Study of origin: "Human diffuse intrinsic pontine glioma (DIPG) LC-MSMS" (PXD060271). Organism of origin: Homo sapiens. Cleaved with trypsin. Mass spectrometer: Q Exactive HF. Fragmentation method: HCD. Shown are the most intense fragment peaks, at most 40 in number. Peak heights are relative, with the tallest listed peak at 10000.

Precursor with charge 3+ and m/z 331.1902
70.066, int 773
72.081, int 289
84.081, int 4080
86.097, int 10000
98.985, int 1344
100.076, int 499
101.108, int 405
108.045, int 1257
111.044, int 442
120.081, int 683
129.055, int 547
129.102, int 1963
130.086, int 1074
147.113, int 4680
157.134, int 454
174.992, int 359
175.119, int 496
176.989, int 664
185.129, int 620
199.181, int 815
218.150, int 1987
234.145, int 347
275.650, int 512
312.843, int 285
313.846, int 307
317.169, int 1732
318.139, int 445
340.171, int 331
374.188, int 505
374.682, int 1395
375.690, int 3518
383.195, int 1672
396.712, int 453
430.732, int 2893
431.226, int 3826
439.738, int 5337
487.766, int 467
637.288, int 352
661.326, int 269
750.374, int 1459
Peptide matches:
1. LILEN(-nh3)HAAK [0.25]
2. something unlisted [0.75]
Peaks accounted for:
86.097  immonium L/I
439.738  y8++
147.113  y1
84.081  immonium K-NH3
431.226  y8-NH3++
430.732  y8-H2O++
218.150  y2
129.102  y1-H2O
383.195  y7++
374.682  y7-NH3++
130.086  y1-NH3
199.181  a2
374.188  y7-H2O++
318.139  y6-NH3++
101.108  immonium K